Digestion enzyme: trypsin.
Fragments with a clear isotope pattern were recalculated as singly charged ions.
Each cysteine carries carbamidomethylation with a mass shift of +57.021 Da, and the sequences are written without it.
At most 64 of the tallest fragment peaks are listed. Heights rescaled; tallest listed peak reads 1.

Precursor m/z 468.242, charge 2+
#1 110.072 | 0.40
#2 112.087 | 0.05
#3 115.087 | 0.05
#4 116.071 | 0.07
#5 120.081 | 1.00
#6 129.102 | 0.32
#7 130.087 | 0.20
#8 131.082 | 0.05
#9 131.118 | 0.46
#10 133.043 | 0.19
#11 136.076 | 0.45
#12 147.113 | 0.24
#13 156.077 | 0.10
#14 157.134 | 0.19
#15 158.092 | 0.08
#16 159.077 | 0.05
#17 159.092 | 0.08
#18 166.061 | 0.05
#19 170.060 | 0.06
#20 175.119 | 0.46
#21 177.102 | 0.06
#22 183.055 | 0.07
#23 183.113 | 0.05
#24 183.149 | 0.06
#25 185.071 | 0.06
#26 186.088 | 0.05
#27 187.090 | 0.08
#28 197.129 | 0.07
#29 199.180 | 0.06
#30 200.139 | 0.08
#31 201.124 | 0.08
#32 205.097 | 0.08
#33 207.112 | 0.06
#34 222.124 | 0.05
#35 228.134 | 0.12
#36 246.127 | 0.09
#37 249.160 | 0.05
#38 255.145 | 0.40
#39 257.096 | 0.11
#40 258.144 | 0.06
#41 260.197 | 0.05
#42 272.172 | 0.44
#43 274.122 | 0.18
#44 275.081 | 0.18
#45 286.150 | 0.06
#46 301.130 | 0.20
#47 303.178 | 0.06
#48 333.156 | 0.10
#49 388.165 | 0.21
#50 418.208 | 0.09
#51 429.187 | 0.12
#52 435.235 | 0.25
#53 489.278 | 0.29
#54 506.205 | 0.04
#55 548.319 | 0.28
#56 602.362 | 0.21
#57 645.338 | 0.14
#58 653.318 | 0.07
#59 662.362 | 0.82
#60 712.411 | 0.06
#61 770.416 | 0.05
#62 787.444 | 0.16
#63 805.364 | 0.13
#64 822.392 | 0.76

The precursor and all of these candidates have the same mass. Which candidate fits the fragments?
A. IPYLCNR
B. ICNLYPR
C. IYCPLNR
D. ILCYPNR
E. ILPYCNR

Option B: ICNLYPR.

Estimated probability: 99%
Ion assignments: y5 662.362, y6 822.392, y1 175.119, immonium Y 136.076, y2 272.172, y2-NH3 255.145, y4 548.319, y3 435.235, b3 388.165, immonium C(cam) 133.043, b2 274.122, internal-CN 275.081, y5-NH3 645.338, y6-NH3 805.364, internal-NL 228.134, y3-NH3 418.208, a2 246.127, internal-NL-CO 200.139, y1-NH3 158.092, immonium R-NH3 112.087